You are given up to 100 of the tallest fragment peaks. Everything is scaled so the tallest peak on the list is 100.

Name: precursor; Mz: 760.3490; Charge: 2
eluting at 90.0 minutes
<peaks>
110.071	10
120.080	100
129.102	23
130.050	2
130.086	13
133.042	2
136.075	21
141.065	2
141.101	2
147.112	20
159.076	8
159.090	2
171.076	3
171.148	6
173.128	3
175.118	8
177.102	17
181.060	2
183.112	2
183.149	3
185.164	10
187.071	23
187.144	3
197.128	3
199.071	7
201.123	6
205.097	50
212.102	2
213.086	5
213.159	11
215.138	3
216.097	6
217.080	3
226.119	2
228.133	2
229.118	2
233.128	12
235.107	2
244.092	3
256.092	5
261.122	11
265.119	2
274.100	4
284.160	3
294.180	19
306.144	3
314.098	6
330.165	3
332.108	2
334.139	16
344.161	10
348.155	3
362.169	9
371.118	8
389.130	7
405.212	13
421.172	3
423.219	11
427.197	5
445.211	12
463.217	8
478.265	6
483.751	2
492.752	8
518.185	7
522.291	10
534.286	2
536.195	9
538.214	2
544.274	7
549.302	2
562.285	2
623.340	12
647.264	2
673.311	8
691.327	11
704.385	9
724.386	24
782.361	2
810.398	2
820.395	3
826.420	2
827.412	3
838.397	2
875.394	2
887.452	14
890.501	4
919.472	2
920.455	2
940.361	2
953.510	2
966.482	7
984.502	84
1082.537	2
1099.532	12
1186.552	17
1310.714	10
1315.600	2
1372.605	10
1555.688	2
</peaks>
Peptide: FGESDPYTTVEFK
Probability: 0.99
PTMs: none
Formula: C70H98N14O24
Intensity explained: 76%
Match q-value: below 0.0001
Residues whose order the peaks leave open: none
Peak annotations: y1 = 147.112, y2 = 294.180, y3 = 423.219, y4 = 522.291, y5 = 623.340, y6 = 724.386, y7 = 887.452, y8 = 984.502, y8^2 = 492.752, y9 = 1099.532, y10 = 1186.552, y11 = 1315.600, y12 = 1372.605, b2 = 205.097, b3 = 334.139, b4 = 421.172, b5 = 536.195, y1-18 = 129.102, y1-17 = 130.086, y3-18 = 405.212, y8-18 = 966.482, y8-18^2 = 483.751, b5-18 = 518.185, a2 = 177.102, a3 = 306.144, int(GE-28) = 159.076, int(TV-28) = 173.128, int(TV-18) = 183.112, int(GE) = 187.071, int(ES-18) = 199.071, int(TV) = 201.123, int(DP) = 213.086, int(ES) = 217.080, int(VE) = 229.118, int(PY-28) = 233.128, int(PY) = 261.122, int(YT) = 265.119, int(ESD-18) = 314.098, int(TVE) = 330.165, int(ESD) = 332.108, int(PYT-18) = 344.161, int(PYT) = 362.169, int(GESD) = 389.130, int(PYTT) = 463.217, int(PYTTV) = 562.285, int(PYTTVE) = 691.327, imm F = 120.080, imm Y = 136.075

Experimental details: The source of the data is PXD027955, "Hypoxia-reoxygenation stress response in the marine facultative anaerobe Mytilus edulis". Organism(s): Mytilus edulis. Recorded for this sample: material: digestive gland mitochondria; extract: phosphoprotein enrichment; treatment: hypoxia-reoxygenation (10 min anoxia, 15 min reoxygenation). The proteins underwent trypsin digestion. The instrument in this experiment was Q Exactive.